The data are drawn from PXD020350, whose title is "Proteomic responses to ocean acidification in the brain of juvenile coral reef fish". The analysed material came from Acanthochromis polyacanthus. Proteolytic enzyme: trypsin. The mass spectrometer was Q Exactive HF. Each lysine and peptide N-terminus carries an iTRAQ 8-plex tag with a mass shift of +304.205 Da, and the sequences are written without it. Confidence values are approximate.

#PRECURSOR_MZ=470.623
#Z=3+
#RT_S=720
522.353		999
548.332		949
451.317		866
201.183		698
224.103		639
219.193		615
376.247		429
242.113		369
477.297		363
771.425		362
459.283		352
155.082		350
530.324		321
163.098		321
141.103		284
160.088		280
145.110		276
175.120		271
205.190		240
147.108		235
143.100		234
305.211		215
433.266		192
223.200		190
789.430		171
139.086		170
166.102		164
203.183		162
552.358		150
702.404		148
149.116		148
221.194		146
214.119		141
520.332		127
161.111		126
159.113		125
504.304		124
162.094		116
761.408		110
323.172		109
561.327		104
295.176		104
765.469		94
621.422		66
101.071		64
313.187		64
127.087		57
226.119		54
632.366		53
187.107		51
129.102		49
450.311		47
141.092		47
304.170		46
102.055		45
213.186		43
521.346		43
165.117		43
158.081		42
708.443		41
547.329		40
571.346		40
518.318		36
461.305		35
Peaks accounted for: 224.10 is internal-PGS-H2O; 226.12 is internal-APG; 242.11 is internal-PGS; 305.21 is cleaved tag; 376.25 is b1; 451.32 is y1; 459.28 is b2-H2O; 477.30 is b2; 520.33 is a3; 522.35 is y2; 530.32 is b3-H2O; 548.33 is b3; 621.42 is y3; 702.40 is b5; 708.44 is y4; 765.47 is y5; 771.43 is b6-H2O; 789.43 is b6
Peptide call: ATAPGSVAK
Posterior probability: 99%
Matched intensity: 48%